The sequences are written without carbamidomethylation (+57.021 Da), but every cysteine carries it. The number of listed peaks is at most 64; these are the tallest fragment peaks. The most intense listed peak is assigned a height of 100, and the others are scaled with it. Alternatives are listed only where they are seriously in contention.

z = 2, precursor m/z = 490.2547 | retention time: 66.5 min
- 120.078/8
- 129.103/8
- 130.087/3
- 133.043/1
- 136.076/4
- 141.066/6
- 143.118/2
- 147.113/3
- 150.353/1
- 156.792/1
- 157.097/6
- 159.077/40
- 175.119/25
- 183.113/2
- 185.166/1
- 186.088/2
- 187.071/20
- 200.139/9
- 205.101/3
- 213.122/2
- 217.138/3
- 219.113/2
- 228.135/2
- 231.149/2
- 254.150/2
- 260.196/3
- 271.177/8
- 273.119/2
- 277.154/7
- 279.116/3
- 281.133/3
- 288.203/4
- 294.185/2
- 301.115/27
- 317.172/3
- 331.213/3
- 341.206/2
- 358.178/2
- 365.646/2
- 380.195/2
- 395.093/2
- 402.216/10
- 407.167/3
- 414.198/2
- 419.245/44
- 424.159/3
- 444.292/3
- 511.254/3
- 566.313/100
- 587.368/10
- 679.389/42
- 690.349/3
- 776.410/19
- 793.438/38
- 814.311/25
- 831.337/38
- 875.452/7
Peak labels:
* 175.119 = y1 +R
* 288.203 = y2 +L
* 419.245 = y3 +M
* 566.313 = y4 +F
* 793.438 = y6 +NL
* 187.071 = b2 +DA
* 301.115 = b3 +N
* 414.198 = b4 +L
* 271.177 = y2-NH3
* 402.216 = y3-NH3
* 776.410 = y6-NH3
* 159.077 = a2
* 273.119 = a3
* 186.088 = int AN
* 200.139 = int NL-CO
* 228.135 = int NL
* 279.116 = int FM
Sequence: DANLFMLR
Probability correct: 99%
Other candidates: none
Modifications: none
Elemental formula: C43H70N12O12S
Monoisotopic mass: 978.4957 Da
Mass error: -0.9 ppm
Matched intensity: 61%
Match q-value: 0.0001
Neutral mass: 978.495 Da
Order not fixed by the main ion series: D1-A2

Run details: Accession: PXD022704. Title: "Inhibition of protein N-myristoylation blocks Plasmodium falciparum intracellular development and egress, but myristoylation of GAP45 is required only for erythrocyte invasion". The sample analysed here came from Plasmodium falciparum 3D7. Sample conditions: strain: 3D7; material: schizont-stage parasites (saponin-lysed infected erythrocytes); treatment: vehicle (DMSO); time: 11 hours labelling, 34 to 45 hours post-invasion; medium: RPMI 1640 with Albumax II; extract: YnMyr-labelled proteins, neutravidin enriched. Cleavage enzyme: trypsin. Mass spectrometer: Q Exactive.